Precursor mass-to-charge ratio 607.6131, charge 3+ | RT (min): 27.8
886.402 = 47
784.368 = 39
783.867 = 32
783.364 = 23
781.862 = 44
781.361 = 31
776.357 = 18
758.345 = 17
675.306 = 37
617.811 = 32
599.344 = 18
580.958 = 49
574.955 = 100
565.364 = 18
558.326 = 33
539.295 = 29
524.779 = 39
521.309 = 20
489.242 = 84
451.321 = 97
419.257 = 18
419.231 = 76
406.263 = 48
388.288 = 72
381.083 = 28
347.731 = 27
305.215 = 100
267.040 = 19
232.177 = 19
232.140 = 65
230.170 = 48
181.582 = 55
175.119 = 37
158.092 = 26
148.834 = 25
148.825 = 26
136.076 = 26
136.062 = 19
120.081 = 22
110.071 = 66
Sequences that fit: {"(tmtpro)-NRFDQT(ph)ADQEGR": "99%"}
PTMs: a TMTpro tag on the N-terminus and phosphorylation on T6
Molecular formula: C65[13C]7H115N22[15N]2O29P
Monoisotopic mass: 1819.8175 Da
Mass error: -0.0 ppm
Intensity explained: 43%
Bond coverage: 6 of 11
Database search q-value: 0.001
From protein: Casein kinase I (CK1, Q8IHZ9)
Species: Plasmodium falciparum
Ion assignments: immonium F (120.081); y1-NH3 (158.092); y1 (175.119); y2 (232.140); tag ion (305.215); b4^2+ (419.231); b1 (419.257); y4 (489.242); b6-H3PO4^2+ (524.779); prec-H3PO4^3+ (574.955); b8-H3PO4^2+ (617.811); y6 (675.306); y7-H3PO4 (758.345); y8-H3PO4 (886.402)

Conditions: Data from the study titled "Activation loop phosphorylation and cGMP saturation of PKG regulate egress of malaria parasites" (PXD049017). Source species: Plasmodium falciparum 3D7. Recorded for this sample: strain: 3D7; material: schizonts; treatment: compound 2 for 2 h then washout for 15 min; extract: phosphopeptides (SMOAC TiO2 and Fe-NTA), high pH reversed-phase fraction; tmt mix: PKG-GFP control, pkg T695A and pkg T695E lines (rapamycin treated), 3 biological x 2 technical replicates; fraction: 4. The protein sample was treated with trypsin for digestion. Acquisition details: instrument Orbitrap Eclipse, fragmentation HCD.